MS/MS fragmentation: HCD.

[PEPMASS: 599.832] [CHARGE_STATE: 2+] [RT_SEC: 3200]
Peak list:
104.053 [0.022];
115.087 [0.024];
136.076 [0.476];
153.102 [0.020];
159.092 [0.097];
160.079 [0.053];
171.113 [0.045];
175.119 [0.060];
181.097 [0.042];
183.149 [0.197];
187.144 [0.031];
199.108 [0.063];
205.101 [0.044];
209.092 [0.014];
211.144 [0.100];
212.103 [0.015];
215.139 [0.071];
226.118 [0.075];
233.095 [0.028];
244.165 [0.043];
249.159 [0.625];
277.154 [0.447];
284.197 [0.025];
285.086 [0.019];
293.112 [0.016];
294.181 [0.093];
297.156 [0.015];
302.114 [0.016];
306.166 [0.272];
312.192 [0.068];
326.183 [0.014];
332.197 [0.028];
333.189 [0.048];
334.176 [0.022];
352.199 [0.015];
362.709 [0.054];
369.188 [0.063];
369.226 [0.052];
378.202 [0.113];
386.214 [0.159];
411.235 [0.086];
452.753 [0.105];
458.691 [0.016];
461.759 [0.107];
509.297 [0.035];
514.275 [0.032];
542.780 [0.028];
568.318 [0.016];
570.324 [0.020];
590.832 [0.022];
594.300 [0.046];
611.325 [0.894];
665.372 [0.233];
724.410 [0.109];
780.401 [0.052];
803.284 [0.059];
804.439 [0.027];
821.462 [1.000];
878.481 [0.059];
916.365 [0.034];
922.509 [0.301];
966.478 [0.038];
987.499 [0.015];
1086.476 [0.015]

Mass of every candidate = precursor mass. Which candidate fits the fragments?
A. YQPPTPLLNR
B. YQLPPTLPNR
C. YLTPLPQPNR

C (YLTPLPQPNR). Compare the matched b and y ions: 1 for A, 2 for B and 13 for C.

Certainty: almost certain
Peak annotations: y1 = 175.119, y3 = 386.214, y4 = 514.275, y5 = 611.325, y5(2+) = 306.166, y6 = 724.410, y6(2+) = 362.709, y7 = 821.462, y7(2+) = 411.235, y8 = 922.509, y8(2+) = 461.759, b2 = 277.154, b3 = 378.202, y3-NH3 = 369.188, y5-NH3 = 594.300, y7-NH3 = 804.439, y8-H2O(2+) = 452.753, y9-H2O(2+) = 509.297, b5-H2O = 570.324, a2 = 249.159, parent-H2O(2+) = 590.832, internal TP-CO = 171.113, internal TP-H2O = 181.097, internal PL-CO = 183.149, internal LT-CO = 187.144, internal TP = 199.108, internal PL = 211.144, internal PN = 212.103, internal LT = 215.139, internal PQ = 226.118, internal LTP-H2O = 294.181, internal LTP = 312.192, Imm-Y = 136.076